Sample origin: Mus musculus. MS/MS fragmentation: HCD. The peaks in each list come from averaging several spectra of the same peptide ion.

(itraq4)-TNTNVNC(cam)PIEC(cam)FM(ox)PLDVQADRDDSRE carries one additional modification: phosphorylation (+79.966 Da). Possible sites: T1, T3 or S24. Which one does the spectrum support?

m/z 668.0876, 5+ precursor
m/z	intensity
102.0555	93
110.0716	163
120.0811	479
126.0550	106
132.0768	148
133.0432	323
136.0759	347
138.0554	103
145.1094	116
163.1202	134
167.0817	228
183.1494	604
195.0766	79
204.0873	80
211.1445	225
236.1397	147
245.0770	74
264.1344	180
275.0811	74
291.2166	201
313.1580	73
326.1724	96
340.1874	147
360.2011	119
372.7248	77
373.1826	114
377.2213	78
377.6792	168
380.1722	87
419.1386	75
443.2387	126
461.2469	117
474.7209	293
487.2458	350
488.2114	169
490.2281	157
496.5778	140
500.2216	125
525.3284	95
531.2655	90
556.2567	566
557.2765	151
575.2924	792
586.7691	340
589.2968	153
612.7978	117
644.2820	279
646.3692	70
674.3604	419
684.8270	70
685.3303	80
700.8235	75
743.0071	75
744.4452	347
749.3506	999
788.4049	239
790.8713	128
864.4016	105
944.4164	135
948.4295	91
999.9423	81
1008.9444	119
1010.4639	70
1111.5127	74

Checked against b4 at 575.2924, b5 at 674.3604 and b6 at 788.4049: S24 fits, no fit for T3. Modification at S24 explains b4 at 575.2924, b5 at 674.3604 and b6 at 788.4049; modification at T1 does not. Site: S24. Peptide: (itraq4)-TNTNVNC(cam)PIEC(cam)FM(ox)PLDVQADRDDS(ph)RE.

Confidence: 99%
Ions assigned: 102.0555: imm(E); 120.0811: imm(F); 133.0432: imm(C(cam)); 145.1094: cleaved tag; 326.1724: int PLD; 340.1874: int PIE; 360.2011: b2; 373.1826: y3-H3PO4; 380.1722: y6-H3PO4(2+); 443.2387: b3-H2O; 461.2469: b3; 488.2114: y4-H3PO4; 500.2216: int C(cam)PIE; 557.2765: b4-H2O; 575.2924: b4; 586.7691: y10-H3PO4(2+); 644.2820: y11-H3PO4(2+); 646.3692: a5; 674.3604: b5; 700.8235: y12-H3PO4(2+); 749.3506: y13-H3PO4(2+); 788.4049: b6; 948.4295: b7